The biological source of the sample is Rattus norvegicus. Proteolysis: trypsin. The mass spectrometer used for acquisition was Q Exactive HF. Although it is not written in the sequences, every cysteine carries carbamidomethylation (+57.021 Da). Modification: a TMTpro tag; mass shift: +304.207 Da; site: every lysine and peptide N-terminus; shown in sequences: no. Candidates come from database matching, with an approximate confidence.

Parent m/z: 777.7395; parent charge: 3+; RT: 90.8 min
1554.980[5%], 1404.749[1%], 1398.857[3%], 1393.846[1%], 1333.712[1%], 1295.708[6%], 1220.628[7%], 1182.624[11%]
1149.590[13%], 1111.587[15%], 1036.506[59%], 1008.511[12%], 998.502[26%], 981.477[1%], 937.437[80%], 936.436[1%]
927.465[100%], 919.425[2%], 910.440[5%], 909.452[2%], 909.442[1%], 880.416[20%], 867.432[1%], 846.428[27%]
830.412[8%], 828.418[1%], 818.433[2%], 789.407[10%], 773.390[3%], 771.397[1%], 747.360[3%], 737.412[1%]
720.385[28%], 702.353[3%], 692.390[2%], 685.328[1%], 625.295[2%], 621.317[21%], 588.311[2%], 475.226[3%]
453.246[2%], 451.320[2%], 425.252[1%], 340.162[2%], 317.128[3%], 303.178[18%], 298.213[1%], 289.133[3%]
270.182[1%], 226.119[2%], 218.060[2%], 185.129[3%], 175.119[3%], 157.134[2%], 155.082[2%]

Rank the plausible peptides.
#1 GSGDVCGVLALAPGANLGDGAR	0.99

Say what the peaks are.
155.082 → int(PG)
157.134 → int(LA-CO)
175.119 → y1
185.129 → int(LA)
218.060 → int(CG)
226.119 → int(APG)
270.182 → int(GVL)
298.213 → int(LAL)
303.178 → y3
317.128 → int(VCG)
340.162 → int(PGAN)
453.246 → int(PGANL)
475.226 → y5
588.311 → y6
621.317 → b4
685.328 → y7-NH3
692.390 → a5
702.353 → y7
720.385 → b5
773.390 → y8
830.412 → y9
880.416 → b6
909.442 → a7
909.452 → y10-H2O
910.440 → y10-NH3
919.425 → b7-H2O
927.465 → y10
937.437 → b7
981.477 → y11-NH3
998.502 → y11
1008.511 → a8
1036.506 → b8
1111.587 → y12
1149.590 → b9
1182.624 → y13
1220.628 → b10
1295.708 → y14
1333.712 → b11
1404.749 → b12